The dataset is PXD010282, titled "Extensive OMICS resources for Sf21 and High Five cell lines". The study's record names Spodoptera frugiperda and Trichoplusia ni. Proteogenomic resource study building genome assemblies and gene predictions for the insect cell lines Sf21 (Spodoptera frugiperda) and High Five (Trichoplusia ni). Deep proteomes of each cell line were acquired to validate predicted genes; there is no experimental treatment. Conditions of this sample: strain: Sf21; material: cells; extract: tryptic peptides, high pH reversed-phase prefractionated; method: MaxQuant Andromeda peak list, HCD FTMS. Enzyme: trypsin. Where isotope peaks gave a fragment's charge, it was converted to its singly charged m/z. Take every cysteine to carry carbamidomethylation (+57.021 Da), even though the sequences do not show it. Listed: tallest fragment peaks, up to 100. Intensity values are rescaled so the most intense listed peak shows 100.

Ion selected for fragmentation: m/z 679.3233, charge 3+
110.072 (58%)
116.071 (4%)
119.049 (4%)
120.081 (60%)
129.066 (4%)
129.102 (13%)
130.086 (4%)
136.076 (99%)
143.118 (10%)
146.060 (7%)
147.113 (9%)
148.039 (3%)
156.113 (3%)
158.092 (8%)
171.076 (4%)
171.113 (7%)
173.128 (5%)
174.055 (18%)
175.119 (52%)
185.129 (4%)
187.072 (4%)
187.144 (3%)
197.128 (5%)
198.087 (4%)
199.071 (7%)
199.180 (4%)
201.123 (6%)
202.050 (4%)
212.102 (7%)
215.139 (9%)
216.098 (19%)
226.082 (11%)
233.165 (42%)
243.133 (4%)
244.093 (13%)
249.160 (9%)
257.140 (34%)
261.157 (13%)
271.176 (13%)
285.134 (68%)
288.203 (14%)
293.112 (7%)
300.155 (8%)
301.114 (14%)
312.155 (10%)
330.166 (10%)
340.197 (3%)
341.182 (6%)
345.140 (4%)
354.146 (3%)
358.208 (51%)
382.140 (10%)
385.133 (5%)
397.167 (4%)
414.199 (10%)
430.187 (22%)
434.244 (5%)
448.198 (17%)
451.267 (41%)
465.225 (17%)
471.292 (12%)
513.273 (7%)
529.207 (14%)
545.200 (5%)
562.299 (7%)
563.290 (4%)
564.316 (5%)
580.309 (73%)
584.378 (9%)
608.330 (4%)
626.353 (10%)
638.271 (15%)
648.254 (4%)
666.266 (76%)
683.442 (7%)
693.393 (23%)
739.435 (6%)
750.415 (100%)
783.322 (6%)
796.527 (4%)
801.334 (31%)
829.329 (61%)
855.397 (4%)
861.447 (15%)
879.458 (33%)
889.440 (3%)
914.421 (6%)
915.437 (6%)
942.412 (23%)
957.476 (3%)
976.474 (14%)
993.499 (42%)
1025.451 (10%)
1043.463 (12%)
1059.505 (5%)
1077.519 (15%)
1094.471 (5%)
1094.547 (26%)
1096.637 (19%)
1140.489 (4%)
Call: HFYW(diox)YLTNEGIEYLR, probability 90%
PTMs: dioxidation on W4
Formula: C97H130N22O27
Precursor error: +0.2 ppm
Explained intensity: 75%
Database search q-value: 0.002
Residues whose order the peaks leave open: H1-F2
Identified fragments:
  110.072 H immonium
  120.081 F immonium
  136.076 Y immonium
  143.118 int. GI-CO
  158.092 y1-NH3
  171.113 int. GI
  175.119 y1
  187.072 int. EG
  187.144 int. LT-CO
  197.128 int. LT-H2O
  198.087 int. TN-H2O
  215.139 int. LT
  216.098 int. TN
  226.082 int. NE-H2O
  243.133 int. IE
  244.093 int. NE
  257.140 a2
  271.176 y2-NH3
  285.134 b2
  288.203 y2
  293.112 int. EY
  300.155 int. EGI
  301.114 int. NEG
  345.140 int. TNE
  354.146 int. YW(diox)-CO
  382.140 int. YW(diox)
  414.199 int. NEGI
  430.187 b3-H2O
  434.244 y3-NH3
  448.198 b3
  451.267 y3
  529.207 int. FYW(diox)
  545.200 int. YW(diox)Y
  562.299 y4-H2O
  580.309 y4
  638.271 a4
  648.254 b4-H2O
  666.266 b4
  693.393 y5
  750.415 y6
  801.334 a5
  829.329 b5
  861.447 y7-H2O
  879.458 y7
  914.421 a6
  942.412 b6
  976.474 y8-NH3
  993.499 y8
  1025.451 b7-H2O
  1043.463 b7
  1077.519 y9-NH3
  1094.547 y9